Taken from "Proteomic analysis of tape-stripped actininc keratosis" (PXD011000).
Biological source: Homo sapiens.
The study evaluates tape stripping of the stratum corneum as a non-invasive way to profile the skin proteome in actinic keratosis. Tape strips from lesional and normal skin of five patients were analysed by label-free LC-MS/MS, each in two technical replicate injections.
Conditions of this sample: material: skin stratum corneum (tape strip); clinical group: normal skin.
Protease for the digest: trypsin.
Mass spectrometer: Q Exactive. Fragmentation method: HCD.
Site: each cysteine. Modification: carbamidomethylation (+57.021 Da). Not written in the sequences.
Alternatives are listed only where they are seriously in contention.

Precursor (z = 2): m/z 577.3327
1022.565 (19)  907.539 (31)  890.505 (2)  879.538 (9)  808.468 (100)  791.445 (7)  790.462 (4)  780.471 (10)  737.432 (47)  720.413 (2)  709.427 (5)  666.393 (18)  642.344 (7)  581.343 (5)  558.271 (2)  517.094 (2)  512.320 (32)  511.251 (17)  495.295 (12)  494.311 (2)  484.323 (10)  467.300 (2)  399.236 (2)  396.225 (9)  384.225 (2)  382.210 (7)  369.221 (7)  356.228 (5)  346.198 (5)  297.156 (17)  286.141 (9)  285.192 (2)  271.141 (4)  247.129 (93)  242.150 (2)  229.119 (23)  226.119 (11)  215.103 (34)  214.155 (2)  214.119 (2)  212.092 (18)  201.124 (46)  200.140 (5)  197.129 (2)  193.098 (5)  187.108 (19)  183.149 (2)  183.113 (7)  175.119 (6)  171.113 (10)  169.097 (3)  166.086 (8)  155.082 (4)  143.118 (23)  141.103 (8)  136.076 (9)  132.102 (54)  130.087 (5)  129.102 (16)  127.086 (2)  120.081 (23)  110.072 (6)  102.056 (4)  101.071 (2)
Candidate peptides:
* KGVNLPGAAVDL | confident, 99%
Elemental formula: C51H88N14O16; Intensity explained: 77%; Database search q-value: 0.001; Peptide ends: one end was not made by the enzyme
Fragment assignments: 127.086 is PG-CO internal, 132.102 is y1, 143.118 is AV-CO internal, 155.082 is PG internal, 169.097 is b2-NH3, 171.113 is AV internal, 187.108 is VD-CO internal, 214.119 is VN internal, 215.103 is VD internal, 226.119 is PGA internal, 229.119 is y2-H2O, 242.150 is AAV internal, 247.129 is y2, 271.141 is GVN internal, 285.192 is b3, 286.141 is AVD internal, 297.156 is PGAA internal, 346.198 is y3, 369.221 is b8(2+), 382.210 is b4-NH3, 384.225 is GVNL internal, 396.225 is b9-NH3(2+), 399.236 is b4, 484.323 is a5, 494.311 is b5-H2O, 495.295 is b5-NH3, 511.251 is PGAAVD internal, 512.320 is b5, 642.344 is y7, 666.393 is b7, 737.432 is b8, 780.471 is a9, 790.462 is b9-H2O, 791.445 is b9-NH3, 808.468 is b9, 879.538 is a10, 890.505 is b10-NH3, 907.539 is b10, 1022.565 is b11